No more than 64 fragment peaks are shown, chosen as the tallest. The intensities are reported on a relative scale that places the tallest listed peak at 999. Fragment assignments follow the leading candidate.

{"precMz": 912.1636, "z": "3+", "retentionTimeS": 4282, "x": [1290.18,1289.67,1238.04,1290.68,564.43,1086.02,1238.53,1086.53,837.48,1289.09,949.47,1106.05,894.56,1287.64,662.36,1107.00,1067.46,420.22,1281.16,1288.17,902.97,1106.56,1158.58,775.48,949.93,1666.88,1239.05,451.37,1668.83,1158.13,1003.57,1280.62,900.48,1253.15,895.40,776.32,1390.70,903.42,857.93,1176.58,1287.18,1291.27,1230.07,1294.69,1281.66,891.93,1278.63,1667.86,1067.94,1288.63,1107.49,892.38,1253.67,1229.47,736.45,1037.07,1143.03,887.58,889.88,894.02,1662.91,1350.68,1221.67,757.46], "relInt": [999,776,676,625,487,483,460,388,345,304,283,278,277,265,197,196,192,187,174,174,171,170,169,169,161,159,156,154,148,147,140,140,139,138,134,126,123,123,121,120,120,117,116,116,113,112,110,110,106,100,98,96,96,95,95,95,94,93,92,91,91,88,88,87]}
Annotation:
451.37,y1 +K(tmtpro)
564.43,y2 +L
736.45,y4 +GD
837.48,y5 +T
1037.07,y13^2
1158.58,y15^2 +IE
420.22,b1 +(tmtpro)-D
662.36,b3 +IE
775.48,b4 +I
1221.67,b8
1350.68,b9 +E
891.93,b10^2 +K(tmtpro)
949.47,b11^2 +D
1086.02,b14^2 +TGD
757.46,y8^2 or b4-H2O
Sequences that fit:
- (tmtpro)-DIEISTEEEK(tmtpro)DTGDLK(tmtpro) - very high, 99%
Share of listed intensity explained: 23%; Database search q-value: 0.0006; Protein's organism: Homo sapiens; Measured neutral mass: 2733.469 Da; Residues the ladder does not order: I2-E3, S5-E8, G13-D14

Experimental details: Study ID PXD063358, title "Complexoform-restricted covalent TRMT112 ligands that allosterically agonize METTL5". The sample was taken from Homo sapiens. Sample conditions: strain: Ramos; material: cells; extract: streptavidin enrichment of probe-labelled proteins (protein-directed ABPP); method: TMT multiplex, MS3, Orbitrap; multiplexed conditions: DMSO or competitors FWG-1A, FWG-1B, FWG-2A, FWG-2B (50 µM, 3 h) followed by alkyne probes FWG-3A, FWG-3B, FWG-4A, FWG-4B (10 µM, 1 h); fraction: 04. Digestion was done with trypsin. Ion dissociation was performed by CID. Fragment m/z values are accurate only to about 0.5.